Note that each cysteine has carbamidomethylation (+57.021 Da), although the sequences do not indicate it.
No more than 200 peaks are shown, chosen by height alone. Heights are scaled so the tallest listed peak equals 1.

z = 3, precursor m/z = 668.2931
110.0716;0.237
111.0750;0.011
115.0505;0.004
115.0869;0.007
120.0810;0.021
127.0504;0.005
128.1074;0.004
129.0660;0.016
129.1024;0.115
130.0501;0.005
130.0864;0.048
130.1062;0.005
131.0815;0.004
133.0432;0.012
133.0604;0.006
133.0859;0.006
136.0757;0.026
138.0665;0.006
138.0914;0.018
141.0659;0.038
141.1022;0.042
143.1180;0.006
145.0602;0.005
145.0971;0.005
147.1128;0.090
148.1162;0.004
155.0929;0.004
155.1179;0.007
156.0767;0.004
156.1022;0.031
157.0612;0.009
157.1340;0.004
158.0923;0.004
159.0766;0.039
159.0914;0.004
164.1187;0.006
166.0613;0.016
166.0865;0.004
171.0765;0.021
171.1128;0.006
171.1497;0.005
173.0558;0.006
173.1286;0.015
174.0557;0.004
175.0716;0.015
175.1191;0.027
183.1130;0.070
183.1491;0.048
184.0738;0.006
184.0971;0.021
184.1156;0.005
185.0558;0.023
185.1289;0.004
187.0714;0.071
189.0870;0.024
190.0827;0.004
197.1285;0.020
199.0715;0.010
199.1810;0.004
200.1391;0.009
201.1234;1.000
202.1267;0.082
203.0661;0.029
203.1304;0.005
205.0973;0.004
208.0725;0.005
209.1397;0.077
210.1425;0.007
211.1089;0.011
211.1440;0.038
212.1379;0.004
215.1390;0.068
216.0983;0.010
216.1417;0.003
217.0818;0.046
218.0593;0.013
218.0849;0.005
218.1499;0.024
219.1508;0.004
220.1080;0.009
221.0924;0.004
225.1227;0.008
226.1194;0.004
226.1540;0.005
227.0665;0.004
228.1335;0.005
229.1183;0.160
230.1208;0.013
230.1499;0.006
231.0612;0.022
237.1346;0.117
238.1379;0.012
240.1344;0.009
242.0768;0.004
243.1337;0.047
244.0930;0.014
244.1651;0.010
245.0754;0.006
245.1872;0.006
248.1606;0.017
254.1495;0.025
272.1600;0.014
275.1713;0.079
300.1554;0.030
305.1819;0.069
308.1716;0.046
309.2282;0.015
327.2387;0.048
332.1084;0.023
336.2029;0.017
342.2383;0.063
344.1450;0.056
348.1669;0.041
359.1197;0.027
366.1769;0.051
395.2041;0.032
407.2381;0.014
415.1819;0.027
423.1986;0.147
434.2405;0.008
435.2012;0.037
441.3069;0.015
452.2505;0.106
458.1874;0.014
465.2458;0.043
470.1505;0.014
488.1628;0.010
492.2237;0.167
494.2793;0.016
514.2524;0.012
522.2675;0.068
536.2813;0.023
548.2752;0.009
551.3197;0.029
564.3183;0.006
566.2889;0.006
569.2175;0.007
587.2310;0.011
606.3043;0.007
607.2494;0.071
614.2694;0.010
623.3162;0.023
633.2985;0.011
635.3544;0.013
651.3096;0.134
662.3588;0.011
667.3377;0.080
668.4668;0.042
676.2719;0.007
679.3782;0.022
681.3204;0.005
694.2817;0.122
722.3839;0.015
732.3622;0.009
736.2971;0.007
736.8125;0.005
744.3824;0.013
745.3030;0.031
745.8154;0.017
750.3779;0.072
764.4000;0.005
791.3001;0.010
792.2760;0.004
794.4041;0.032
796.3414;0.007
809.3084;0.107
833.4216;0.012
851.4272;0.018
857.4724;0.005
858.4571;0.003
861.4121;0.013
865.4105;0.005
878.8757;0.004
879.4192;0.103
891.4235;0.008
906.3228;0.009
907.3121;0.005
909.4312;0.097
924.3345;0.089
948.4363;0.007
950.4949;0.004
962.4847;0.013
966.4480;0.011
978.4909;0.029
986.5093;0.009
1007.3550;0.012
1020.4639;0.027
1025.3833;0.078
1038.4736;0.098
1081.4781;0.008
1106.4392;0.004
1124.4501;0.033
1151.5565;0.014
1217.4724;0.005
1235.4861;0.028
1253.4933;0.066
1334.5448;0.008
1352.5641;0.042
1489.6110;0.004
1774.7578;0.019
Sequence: DLDAVHVEVTDDSDGCGAK (99%)
Modifications: only the fixed ones
Calculated mass: 2001.8586 Da
Precursor mass error: -0.5 ppm
Explained intensity: 67%
Bonds covered: 17 of 18
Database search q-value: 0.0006
Protein match: BolA-like protein 2 (LOC118274452, A0A9R0DCD4)
Protein positions: 15-33
Precursor neutral mass: 2001.857 Da
Residues the ladder does not order: D1-L2
Peak labels: y1 +K = 147.11, y2 +A = 218.15, y3 +G = 275.17, y3^2+ = 138.09, y4 +C = 435.20, y5 +G = 492.22, y6 +D = 607.25, y7 +S = 694.28, y8 +D = 809.31, y9 +D = 924.33, y10 +T = 1025.38, y11 +V = 1124.45, y12 +E = 1253.49, y13 +V = 1352.56, y14 +H = 1489.61, y17 +DAV = 1774.76, b2 +DL = 229.12, b3 +D = 344.15, b4 +A = 415.18, b5 +V = 514.25, b6 +H = 651.31, b7 +V = 750.38, b8 +E = 879.42, b9 +V = 978.49, y1-H2O = 129.10, y1-NH3 = 130.09, y2-H2O = 200.14, y7-H2O = 676.27, y8-H2O = 791.30, y8-NH3 = 792.28, y9-H2O = 906.32, y9-NH3 = 907.31, y11-H2O = 1106.44, y12-H2O = 1235.49, y13-H2O = 1334.54, y17-H2O^2+ = 878.88, b2-H2O = 211.11, b6-H2O = 633.30, b7-H2O = 732.36, b8-H2O = 861.41, a2 = 201.12, a6 = 623.32, a7 = 722.38, a8 = 851.43, a9 = 950.49, int. GA = 129.07, int. AV-CO = 143.12, int. DG-CO = 145.06, int. DA-CO = 159.08, int. AV = 171.11, int. DG = 173.06, int. DS-CO = 175.07, int. DS-H2O = 185.06, int. DA = 187.07, int. TD-CO = 189.09, int. TD-H2O = 199.07, int. DS = 203.07, int. VH-CO = 209.14, int. TD = 217.08, int. GC = 218.06, int. DD = 231.06, int. VH = 237.13, int. LDA = 300.16, int. AVH = 308.17, int. TDD = 332.11, int. VHV = 336.20, int. HVE-H2O = 348.17, int. HVE = 366.18, int. AVHV = 407.24, int. DAVH = 423.20, int. VHVE = 465.25, immonium H = 110.07, immonium C(cam) = 133.04, immonium H isotope = 111.08, y1-H2O isotope = 130.11, y1 isotope = 148.12, a2 isotope = 202.13, a2 2nd isotope = 203.13, int. VH-CO isotope = 210.14, int. TD isotope = 218.08, y2 isotope = 219.15, b2 isotope = 230.12, int. VH isotope = 238.14

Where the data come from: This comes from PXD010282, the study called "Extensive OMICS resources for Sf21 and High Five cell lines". The study's record names Spodoptera frugiperda and Trichoplusia ni. Proteins were proteolysed with trypsin. The peak lists were processed by MaxQuant, which moves fragments of known charge to their 1+ m/z.